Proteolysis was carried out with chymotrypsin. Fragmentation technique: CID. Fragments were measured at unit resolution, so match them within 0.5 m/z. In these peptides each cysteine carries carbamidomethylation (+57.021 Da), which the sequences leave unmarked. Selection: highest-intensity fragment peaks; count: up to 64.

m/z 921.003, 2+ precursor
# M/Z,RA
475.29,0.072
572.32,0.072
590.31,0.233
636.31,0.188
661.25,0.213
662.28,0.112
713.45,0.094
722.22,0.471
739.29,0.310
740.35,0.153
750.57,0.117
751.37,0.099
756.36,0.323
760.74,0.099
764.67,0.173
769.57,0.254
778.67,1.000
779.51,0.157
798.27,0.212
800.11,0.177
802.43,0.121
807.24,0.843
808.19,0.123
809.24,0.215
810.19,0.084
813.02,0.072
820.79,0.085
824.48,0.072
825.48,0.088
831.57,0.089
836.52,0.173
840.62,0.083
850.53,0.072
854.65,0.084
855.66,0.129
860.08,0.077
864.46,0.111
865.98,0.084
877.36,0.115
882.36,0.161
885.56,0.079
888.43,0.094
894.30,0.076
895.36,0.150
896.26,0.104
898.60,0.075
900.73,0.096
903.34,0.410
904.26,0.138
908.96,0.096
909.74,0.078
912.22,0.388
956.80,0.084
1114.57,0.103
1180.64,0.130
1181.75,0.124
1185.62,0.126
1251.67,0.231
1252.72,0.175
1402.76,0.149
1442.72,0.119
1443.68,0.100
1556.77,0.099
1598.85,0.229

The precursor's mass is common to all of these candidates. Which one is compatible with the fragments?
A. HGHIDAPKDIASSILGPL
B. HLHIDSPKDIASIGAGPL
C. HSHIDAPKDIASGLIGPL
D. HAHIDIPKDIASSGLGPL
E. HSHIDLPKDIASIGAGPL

HSHIDAPKDIASGLIGPL, labeled C. Counting the matched b and y ions gives 5 for A, 5 for B, 15 for C, 6 for D and 10 for E.

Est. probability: 0.99
Marked peaks: [(475.29, "b4"), (572.32, "b5-H2O"), (590.31, "b5"), (661.25, "b6"), (662.28, "b6+i"), (722.22, "b14(2+)"), (778.67, "b15(2+)"), (807.24, "b16(2+)"), (809.24, "y16(2+)"), (840.62, "y9"), (912.22, "prec-H2O(2+)"), (1114.57, "b10"), (1180.64, "y12"), (1185.62, "b11"), (1251.67, "y13"), (1252.72, "y13+i"), (1442.72, "b14"), (1443.68, "b14+i"), (1598.85, "y16-H2O")]